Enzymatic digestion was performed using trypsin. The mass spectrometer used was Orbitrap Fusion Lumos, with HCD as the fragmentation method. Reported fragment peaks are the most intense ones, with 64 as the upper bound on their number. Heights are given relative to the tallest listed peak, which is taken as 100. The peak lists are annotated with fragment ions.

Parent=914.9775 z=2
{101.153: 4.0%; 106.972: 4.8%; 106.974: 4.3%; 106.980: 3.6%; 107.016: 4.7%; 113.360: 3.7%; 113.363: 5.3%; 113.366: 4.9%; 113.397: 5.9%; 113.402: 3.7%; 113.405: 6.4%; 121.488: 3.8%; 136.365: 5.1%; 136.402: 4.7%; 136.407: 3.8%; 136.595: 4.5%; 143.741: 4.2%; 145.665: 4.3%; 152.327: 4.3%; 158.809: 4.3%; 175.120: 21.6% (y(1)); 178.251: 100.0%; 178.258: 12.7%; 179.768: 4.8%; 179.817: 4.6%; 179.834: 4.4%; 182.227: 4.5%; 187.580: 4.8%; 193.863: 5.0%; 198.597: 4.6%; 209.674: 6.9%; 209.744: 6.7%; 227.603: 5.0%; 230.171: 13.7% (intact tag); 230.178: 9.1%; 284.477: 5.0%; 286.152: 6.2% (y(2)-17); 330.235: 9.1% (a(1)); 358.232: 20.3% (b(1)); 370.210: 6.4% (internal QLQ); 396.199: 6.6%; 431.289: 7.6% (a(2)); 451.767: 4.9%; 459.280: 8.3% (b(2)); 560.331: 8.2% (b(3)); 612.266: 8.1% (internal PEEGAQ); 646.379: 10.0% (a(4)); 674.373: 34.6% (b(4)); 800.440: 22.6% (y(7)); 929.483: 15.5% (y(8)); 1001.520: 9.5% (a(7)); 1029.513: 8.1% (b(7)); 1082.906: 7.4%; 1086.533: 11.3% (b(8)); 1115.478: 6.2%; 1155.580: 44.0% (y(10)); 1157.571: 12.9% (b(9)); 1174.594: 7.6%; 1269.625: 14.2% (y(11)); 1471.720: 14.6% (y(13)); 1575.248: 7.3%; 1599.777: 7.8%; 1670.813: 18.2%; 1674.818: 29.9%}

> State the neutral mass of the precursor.
1827.940 Da, where the mass equals 2 times (m/z − 1.00728).

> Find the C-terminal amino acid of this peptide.
The residue is arginine (R).

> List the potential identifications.
1) [TMT6plex]-QTTNPEEGAQLQQR | almost certain

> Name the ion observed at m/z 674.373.
m/z 674.373 is identified as b(4), representing the first 4 residues (QTTN), charge 1+.

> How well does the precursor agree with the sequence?
Error in ppm: +6.9 (calculated m/z 914.9712).